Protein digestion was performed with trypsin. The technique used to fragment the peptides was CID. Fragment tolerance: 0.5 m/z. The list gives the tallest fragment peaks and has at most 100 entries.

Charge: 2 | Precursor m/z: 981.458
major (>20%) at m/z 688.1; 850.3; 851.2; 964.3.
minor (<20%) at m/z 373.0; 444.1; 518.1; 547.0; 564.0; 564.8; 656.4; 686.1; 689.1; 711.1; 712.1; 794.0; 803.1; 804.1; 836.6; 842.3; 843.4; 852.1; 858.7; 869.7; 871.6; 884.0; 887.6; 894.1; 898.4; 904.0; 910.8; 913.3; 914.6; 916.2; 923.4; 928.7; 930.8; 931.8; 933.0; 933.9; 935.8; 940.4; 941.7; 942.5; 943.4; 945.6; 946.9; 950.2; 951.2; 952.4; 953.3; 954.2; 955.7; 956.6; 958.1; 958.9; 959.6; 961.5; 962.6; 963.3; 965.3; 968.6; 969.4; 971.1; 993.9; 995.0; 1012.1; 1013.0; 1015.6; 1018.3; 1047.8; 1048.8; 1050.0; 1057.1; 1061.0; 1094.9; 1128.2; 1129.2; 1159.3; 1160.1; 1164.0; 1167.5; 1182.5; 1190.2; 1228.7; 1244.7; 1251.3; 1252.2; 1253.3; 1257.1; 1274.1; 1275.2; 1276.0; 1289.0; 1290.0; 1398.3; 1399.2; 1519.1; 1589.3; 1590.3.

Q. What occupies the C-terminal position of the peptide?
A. R = arginine.

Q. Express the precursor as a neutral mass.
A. Multiplying (m/z − 1.00728) by 2 gives a neutral mass of 1960.901 Da.

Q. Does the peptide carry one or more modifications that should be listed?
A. No, none.

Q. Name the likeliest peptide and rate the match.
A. DFPGFFSDVFDPFAPTR
Estimated probability: 0.99

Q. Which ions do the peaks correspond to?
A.
373.0,y3
444.1,y4
564.0,b5
688.1,y6
689.1,y6+i
711.1,b6
803.1,y7
804.1,y7+i
850.3,y15²⁺
950.2,y8
951.2,y8+i
1012.1,b9
1013.0,b9+i
1159.3,b10
1251.3,y11
1252.2,y11+i
1274.1,b11
1275.2,b11+i
1398.3,y12
1399.2,y12+i
1589.3,b14
1590.3,b14+i

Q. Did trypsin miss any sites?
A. Count: 0.